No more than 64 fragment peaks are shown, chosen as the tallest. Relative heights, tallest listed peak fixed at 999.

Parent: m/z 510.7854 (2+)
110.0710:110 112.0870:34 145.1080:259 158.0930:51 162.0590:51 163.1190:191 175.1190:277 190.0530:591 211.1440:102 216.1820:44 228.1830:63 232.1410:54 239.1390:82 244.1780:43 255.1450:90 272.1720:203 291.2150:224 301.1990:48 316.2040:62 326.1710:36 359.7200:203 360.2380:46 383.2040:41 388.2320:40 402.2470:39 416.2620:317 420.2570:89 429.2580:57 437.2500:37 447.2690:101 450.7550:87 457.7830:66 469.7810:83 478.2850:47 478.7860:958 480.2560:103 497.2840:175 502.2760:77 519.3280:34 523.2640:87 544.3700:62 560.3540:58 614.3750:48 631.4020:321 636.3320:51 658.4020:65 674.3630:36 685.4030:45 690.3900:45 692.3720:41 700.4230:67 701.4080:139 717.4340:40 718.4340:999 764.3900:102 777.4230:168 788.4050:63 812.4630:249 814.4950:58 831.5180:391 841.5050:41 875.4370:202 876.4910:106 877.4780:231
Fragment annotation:
ion	m/z
imm. R-17	112.09
whole tag	145.11
y1-17	158.09
a1	162.06
y1	175.12
b1	190.05
b2-64	239.14
y2-17	255.15
y2	272.17
y4^2	316.20
b3-64	326.17
y5^2	359.72
SK[iTRAQ4plex] internal	360.24
y6^2	416.26
SSK[iTRAQ4plex]-18 internal	429.26
SSK[iTRAQ4plex] internal	447.27
prec-64^2	478.79
prec-17^2	502.28
y3	544.37
ISSK[iTRAQ4plex] internal	560.35
y4-17	614.38
y4	631.40
b5-64	685.40
y5-18	700.42
y5-17	701.41
y5	718.43
y6-17	814.50
y6	831.52
Suggested sequence: [Acetyl]-M[Oxidation]ISSK[iTRAQ4plex]PR
Certainty: 99%
Modifications: acetylation on the N-terminus, oxidation on M1 and an iTRAQ 4-plex tag on K5; Monoisotopic mass: 1019.5556 Da; Precursor error: +0.7 ppm; Cleavages seen: 6 of 6; Protein match: Calcium-binding tyrosine phosphorylation-regulated protein (Cabyr, Q9D424); Position in protein: 1-7; Organism: Mus musculus; Observed mass: 1019.556 Da; Order taken from the database: none

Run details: Species sampled: Mus musculus. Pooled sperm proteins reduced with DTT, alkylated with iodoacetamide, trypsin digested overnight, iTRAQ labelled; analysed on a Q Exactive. Sample details: material: sperm; itraq mix: Cmtm4 knockout and wild type. For digestion, trypsin was used. MS/MS acquired on Q Exactive.